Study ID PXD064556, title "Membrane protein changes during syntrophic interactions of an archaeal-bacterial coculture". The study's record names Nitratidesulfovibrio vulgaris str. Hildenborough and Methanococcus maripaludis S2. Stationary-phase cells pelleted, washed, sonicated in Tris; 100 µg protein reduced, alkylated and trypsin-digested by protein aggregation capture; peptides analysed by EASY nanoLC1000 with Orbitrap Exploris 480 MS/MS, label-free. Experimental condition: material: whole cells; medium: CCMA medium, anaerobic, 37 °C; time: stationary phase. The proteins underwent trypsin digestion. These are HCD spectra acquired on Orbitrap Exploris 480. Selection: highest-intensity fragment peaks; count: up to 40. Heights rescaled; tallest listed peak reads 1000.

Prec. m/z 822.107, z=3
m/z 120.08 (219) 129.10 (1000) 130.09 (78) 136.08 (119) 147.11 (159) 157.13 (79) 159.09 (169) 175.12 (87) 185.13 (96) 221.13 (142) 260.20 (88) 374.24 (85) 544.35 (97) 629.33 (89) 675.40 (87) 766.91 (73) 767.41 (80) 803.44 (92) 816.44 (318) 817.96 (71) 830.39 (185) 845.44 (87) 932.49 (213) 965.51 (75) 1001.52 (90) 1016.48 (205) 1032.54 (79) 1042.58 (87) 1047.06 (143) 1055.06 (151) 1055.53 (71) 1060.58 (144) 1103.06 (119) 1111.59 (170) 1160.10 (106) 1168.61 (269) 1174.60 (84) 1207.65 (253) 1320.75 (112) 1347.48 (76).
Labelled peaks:
147.11 → y1
260.20 → y2
374.24 → y3
544.35 → y5
675.40 → y6
803.44 → y7
932.49 → y8
1060.58 → y9
1207.65 → y10
1320.75 → y11
817.96 → y13(2+)
1047.06 → y17(2+)
1111.59 → y18(2+)
1168.61 → y19(2+)
830.39 → b7
1016.48 → b8
629.33 → b10(2+)
766.91 → b12(2+)
1103.06 → b18(2+)
129.10 → y1-H2O
130.09 → y1-NH3
1042.58 → y9-H2O
1160.10 → y19-NH3(2+)
816.44 → p-NH3(3+)
120.08 → F immonium
159.09 → W immonium
First choice: KNESEEIWKIFKEQMGLNLK [very strong]
Modified residues: none
Chemical formula: C111H178N28O33S
Theoretical neutral mass: 2463.2832 Da
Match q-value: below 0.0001